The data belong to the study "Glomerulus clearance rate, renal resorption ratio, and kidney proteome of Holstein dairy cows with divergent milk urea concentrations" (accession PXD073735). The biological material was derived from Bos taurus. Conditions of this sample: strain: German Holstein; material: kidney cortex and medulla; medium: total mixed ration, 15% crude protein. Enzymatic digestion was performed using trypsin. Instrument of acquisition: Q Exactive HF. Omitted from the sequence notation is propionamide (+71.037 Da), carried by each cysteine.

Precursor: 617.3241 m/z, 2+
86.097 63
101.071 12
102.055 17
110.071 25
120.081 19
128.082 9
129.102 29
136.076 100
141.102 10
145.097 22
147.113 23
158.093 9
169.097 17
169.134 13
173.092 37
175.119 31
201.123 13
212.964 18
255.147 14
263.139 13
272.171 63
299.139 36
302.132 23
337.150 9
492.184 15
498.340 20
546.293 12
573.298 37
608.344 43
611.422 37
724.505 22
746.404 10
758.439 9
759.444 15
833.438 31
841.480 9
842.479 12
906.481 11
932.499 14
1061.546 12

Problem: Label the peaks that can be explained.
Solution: 175.12 y1, 546.29 y4, 746.40 y6, 833.44 y7, 932.50 y8, 1061.55 y9, 173.09 b2, 302.13 b3, 158.09 y1-NH3, 145.10 a2, 86.10 Imm-L/I, 102.06 Imm-E

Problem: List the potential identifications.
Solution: TAEVSSILEER (0.90)

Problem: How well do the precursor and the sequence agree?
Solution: m/z (calc) = 617.3197; error = +7.1 ppm.

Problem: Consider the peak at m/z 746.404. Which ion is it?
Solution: The ion y6 accounts for m/z 746.404: the last 6 residues (SILEER), charge 1+.

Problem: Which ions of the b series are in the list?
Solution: b2 and b3.